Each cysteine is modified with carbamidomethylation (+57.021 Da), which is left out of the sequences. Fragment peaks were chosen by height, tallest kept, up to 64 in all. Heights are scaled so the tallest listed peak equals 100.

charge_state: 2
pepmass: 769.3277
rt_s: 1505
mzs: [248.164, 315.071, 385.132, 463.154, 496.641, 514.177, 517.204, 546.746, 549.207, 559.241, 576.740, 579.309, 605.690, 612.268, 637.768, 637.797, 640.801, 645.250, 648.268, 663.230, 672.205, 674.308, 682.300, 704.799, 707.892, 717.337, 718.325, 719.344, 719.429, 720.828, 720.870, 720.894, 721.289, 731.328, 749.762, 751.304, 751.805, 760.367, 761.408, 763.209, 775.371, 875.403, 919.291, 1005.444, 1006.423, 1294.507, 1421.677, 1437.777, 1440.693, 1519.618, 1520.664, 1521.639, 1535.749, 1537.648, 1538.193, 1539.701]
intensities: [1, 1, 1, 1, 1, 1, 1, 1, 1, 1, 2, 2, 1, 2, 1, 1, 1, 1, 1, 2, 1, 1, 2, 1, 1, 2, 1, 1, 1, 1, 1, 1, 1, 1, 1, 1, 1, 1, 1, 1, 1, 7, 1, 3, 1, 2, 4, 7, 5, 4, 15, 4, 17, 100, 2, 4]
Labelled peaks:
y2: 248.164
y8: 1005.444
y10: 1294.507
y9-NH3++: 559.241
p: 1537.648
Best match: KDCEAY[+79.9663]ALQMTK, moderate; else KDCEAYALQMT[+79.9663]K, very weak
The fragments leave the site open.
Source protein: Exosome RNA helicase MTR4 (MTREX, P42285); Location: 397-408; Taxon: Homo sapiens

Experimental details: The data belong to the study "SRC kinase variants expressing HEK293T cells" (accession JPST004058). Species sampled: Homo sapiens. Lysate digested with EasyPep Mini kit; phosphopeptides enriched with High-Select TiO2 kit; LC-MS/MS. Conditions of this sample: strain: HEK293T; material: cell lysate; extract: TiO2 phosphopeptide enrichment. The sample was digested using trypsin.